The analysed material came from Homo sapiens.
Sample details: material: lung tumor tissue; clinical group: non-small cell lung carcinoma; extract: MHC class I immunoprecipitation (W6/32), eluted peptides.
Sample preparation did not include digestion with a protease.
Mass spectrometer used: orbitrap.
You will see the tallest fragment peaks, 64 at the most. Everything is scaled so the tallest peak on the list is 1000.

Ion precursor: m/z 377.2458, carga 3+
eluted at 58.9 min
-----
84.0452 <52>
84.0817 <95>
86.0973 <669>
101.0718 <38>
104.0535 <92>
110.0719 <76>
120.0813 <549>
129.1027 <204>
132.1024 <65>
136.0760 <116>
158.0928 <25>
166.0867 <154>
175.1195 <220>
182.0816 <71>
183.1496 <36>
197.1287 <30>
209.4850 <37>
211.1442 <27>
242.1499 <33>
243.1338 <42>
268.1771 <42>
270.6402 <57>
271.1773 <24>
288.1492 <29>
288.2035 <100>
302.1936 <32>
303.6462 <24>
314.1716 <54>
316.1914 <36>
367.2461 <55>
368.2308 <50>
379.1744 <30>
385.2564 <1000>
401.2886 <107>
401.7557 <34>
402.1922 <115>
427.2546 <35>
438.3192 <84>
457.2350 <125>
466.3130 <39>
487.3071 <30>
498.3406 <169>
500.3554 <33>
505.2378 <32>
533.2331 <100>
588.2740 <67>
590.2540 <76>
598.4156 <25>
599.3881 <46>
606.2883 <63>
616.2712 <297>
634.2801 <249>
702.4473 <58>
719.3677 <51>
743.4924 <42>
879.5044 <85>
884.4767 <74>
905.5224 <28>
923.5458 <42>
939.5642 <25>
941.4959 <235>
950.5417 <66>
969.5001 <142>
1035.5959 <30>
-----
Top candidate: KRTFPVLLR - very strong, 99%
Monoisotopic mass: 1128.7131 Da | Precursor error: +2.1 ppm | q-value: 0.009 | Observed mass: 1128.716 Da
Matched peaks:
- 84.0817: K-NH3 immonium
- 86.0973: L/I immonium
- 120.0813: F immonium
- 158.0928: y1-NH3
- 175.1195: y1
- 268.1771: b2-NH3
- 271.1773: y2-NH3
- 288.2035: y2
- 401.2886: y3
- 500.3554: y4